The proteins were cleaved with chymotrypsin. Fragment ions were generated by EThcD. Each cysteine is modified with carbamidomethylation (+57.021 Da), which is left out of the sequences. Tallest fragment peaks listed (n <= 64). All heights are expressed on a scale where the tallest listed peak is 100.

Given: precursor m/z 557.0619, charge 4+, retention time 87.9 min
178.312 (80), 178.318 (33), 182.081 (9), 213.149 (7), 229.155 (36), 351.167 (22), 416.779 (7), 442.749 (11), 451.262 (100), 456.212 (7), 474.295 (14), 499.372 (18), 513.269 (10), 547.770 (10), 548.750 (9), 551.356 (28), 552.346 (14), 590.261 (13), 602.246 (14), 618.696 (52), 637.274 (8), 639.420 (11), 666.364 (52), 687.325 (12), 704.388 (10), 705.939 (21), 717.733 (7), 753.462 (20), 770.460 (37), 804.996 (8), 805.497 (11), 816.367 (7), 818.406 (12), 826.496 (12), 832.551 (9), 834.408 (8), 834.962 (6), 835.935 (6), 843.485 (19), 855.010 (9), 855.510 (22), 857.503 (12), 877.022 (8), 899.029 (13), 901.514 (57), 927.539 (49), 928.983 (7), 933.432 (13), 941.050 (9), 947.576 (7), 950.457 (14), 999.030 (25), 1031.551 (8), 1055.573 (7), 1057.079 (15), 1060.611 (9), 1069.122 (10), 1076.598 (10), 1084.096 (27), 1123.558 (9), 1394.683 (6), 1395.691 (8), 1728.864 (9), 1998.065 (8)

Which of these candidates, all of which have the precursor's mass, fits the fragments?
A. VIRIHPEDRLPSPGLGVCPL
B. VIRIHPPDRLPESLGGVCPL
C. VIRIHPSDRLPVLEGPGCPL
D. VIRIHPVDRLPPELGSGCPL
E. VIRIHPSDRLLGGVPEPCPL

It is D, VIRIHPVDRLPPELGSGCPL.

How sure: firm
Fragment annotation: y2 (229.155), c7^2 (416.779), c8^2 (474.295), c4 (499.372), c9^2 (552.346), y6 (590.261), c17^3 (618.696), b18^3 (666.364), z7 (687.325), c19^3 (704.388), c12^2 (705.939), c13^2 (770.460), z8 (816.367), c7 (832.551), c15^2 (855.510), c16^2 (899.029), c17^2 (927.539), y17^2 (928.983), c8 (947.576), z19^2 (1055.573), z11 (1123.558), z13 (1394.683), z13+H (1395.691), z16+H (1728.864), z18+H (1998.065)